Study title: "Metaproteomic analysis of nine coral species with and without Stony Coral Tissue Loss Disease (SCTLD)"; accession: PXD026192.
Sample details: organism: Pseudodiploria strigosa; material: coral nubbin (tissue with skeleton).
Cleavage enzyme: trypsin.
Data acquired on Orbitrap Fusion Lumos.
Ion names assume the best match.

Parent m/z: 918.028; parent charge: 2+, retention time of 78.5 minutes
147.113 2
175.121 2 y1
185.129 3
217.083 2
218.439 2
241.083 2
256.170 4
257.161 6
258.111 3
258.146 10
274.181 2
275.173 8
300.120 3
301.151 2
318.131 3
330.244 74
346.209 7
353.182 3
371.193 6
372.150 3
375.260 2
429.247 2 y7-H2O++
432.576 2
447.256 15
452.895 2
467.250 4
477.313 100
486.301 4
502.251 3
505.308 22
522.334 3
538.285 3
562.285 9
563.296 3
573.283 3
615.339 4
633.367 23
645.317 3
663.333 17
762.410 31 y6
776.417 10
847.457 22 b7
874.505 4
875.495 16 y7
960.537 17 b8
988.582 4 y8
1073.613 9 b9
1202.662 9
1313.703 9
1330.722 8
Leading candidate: PTQRHVQIIMETLLR
Est. probability: 0.45